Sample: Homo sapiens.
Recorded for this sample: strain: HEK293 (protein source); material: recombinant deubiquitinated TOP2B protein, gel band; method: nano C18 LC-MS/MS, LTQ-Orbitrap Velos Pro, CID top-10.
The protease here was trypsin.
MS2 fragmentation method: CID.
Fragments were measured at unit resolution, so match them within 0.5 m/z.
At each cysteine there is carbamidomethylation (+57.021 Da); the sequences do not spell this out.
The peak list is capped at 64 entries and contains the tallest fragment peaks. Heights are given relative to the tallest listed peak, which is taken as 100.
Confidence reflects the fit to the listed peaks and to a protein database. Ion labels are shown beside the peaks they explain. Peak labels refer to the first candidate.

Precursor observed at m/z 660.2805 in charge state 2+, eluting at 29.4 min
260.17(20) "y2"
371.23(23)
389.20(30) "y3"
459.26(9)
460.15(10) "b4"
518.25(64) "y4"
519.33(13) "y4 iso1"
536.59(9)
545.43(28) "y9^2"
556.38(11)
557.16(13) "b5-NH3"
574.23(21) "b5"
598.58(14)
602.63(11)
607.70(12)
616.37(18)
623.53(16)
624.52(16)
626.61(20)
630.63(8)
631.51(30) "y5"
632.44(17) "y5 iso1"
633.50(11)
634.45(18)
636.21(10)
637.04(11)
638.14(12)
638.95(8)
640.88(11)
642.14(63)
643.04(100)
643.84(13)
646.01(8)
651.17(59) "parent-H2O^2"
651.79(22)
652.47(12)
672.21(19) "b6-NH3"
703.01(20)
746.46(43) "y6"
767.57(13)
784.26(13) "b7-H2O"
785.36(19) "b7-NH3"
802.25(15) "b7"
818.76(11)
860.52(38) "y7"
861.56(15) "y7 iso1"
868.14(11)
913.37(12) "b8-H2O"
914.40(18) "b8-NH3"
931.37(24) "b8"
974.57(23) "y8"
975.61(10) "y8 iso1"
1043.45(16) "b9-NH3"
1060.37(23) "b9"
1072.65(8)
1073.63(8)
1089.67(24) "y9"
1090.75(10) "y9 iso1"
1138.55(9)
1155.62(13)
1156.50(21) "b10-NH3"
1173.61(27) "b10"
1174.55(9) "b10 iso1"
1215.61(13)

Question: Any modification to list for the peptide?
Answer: Negative.

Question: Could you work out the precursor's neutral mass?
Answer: Result 1318.546 Da; calc: (m/z − 1.00728) × 2.

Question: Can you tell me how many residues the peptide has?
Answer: 11 residues long.

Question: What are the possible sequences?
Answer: DDDNNDLEELK (very high, 99%)

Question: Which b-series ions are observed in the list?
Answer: b4, b5, b7, b8, b9 and b10.

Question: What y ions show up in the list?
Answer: y2, y3, y4, y5, y6, y7, y8 and y9.